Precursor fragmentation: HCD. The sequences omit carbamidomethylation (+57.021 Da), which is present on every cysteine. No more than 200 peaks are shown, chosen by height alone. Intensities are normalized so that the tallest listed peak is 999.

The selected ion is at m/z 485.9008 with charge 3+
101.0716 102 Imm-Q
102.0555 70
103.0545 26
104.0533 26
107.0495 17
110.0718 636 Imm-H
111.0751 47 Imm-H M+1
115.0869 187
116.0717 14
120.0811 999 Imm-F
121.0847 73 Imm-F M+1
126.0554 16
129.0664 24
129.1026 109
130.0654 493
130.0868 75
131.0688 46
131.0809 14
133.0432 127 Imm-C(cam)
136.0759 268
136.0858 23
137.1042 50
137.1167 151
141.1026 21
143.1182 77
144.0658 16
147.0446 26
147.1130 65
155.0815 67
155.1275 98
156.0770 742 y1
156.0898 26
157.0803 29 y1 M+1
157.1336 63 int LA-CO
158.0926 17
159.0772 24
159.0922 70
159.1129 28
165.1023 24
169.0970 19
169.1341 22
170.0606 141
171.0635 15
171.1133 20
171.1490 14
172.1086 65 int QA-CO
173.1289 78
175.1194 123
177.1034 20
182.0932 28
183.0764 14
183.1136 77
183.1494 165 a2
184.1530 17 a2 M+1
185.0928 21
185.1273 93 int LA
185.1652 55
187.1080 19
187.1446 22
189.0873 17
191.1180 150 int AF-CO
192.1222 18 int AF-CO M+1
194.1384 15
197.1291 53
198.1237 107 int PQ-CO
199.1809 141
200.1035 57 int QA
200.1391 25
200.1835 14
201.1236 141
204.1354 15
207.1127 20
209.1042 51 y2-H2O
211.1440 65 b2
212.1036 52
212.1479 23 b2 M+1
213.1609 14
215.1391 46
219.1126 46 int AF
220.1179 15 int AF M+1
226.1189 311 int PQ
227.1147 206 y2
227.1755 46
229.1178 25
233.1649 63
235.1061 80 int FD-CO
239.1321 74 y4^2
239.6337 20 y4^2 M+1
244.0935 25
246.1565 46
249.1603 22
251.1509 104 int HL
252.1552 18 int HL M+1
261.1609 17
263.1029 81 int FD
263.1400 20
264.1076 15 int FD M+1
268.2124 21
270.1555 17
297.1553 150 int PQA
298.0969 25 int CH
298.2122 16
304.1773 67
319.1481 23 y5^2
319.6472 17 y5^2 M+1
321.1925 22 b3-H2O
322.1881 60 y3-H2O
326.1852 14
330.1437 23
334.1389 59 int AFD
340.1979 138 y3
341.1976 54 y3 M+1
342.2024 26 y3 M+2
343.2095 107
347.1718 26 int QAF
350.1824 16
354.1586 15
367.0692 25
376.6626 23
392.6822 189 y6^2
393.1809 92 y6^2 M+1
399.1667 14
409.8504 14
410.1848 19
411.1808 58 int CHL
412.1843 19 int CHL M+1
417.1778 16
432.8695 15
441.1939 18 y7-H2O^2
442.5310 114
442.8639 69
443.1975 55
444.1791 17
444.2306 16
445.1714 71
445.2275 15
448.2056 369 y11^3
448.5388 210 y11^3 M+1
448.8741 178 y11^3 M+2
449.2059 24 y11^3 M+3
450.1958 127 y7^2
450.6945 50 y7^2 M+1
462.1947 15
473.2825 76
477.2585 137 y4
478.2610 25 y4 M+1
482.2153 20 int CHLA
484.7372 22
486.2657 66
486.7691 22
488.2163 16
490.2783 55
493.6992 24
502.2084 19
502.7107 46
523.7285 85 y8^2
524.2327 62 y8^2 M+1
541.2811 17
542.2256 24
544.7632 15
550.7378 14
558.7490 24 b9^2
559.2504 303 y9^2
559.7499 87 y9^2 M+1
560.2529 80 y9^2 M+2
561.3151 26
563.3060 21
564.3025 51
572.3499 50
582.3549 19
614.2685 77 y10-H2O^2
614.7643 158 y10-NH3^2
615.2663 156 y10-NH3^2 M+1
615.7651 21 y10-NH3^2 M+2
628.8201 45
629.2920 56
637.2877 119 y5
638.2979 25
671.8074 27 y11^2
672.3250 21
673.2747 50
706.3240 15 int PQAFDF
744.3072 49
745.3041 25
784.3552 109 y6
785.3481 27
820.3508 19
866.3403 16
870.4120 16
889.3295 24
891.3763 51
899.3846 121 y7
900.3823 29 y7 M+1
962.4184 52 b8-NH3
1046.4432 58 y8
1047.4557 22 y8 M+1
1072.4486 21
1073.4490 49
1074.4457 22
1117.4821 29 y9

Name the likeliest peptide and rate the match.
LPQAFDFCHLAH (0.99)